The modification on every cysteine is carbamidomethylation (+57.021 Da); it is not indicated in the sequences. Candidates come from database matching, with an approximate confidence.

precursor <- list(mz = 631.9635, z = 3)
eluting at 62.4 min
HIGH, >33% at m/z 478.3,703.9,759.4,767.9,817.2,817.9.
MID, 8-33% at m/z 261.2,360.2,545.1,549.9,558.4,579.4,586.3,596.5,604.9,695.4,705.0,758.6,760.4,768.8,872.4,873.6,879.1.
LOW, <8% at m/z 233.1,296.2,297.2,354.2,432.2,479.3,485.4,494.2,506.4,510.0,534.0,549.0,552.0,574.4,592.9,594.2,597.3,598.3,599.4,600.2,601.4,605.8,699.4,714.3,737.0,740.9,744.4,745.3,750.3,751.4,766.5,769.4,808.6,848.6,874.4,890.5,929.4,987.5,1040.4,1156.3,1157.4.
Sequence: M(+15.99)LVQCMQDQEHPSIR(+6.02) - 0.99
Molecular formula: C70[13C]6H126N24O26S3
Monoisotopic mass: 1892.8639 Da
Precursor error: +2.5 ppm
Matched intensity: 35%
Backbone bonds with an ion: 8 of 14
Protein's organism: Homo sapiens
Precursor neutral mass: 1892.869 Da
Explained peaks: a2 233.1, b2 261.2, b3 360.2, y4 478.3, y4 isotope 479.3, y8++ 494.2, y9++ 558.4, y5-NH3 598.3, y11++ 703.9, y6 744.4, y12++ 767.9, y13++ 817.2, y7 872.4, y8 987.5

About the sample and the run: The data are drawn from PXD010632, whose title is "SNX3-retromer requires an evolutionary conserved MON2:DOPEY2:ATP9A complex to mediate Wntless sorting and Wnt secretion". Derived from Homo sapiens. The sample: strain: RPE-1; material: cell lysate; extract: GFP nanotrap immunoprecipitation; silac channels: GFP (light), GFP-SNX3 (medium), GFP-SNX12 (heavy). Digestion protease: trypsin. Fragment spectra were generated by CID and measured on LTQ Orbitrap Velos. Fragment m/z values are accurate only to about 0.5.